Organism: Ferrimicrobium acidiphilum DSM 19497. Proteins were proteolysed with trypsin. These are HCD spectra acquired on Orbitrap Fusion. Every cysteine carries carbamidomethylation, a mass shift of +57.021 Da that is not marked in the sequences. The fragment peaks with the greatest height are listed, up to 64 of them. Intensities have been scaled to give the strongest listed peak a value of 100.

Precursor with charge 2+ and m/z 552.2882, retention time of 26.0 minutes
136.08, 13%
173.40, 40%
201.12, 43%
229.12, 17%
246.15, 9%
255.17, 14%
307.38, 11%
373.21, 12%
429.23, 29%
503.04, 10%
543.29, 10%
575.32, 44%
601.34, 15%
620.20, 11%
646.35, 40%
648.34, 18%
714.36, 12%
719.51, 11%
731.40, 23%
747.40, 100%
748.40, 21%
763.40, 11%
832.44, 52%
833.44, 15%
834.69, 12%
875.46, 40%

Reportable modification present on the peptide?
The answer is no.

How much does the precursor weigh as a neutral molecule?
Subtract 1.00728 from the m/z and multiply the result by 2: 1102.562 Da.

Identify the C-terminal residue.
The residue is arginine (R).

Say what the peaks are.
246.15 -> y2 +AR; 575.32 -> y5 +SEL; 646.35 -> y6 +A; 747.40 -> y7 +T; 875.46 -> y8 +Q; 229.12 -> b2 +DL; 429.23 -> y8-H2O²⁺; 201.12 -> a2; 543.29 -> precursor-H2O²⁺

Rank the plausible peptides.
DLQTASELAR
Reliability: 0.99
Other contenders: none

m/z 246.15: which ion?
You are looking at y2 at m/z 246.15, which corresponds to the last 2 residues (AR), charge 1+.